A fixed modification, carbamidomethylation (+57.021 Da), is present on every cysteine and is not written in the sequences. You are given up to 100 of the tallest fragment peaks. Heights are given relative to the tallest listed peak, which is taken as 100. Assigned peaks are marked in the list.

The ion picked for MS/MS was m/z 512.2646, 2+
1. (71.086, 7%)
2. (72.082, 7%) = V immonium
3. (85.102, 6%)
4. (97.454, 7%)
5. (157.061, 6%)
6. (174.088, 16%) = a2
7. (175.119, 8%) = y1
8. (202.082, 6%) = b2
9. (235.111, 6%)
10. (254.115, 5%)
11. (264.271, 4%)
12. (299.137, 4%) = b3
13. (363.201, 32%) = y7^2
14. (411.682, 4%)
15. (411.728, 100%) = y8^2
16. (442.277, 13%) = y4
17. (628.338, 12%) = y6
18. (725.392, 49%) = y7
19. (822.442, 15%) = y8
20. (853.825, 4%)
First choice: NSPPDAPAVR (confidence 99%)
Calculated mass: 1022.5145 Da
Bonds covered: 5 of 9
Observed mass: 1022.515 Da
Order taken from the database: N1-S2, D5-A6, P7-V9

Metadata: The sample was sourced from Chlamydomonas reinhardtii. Cleaved with trypsin. The spectra were recorded on Orbitrap Fusion.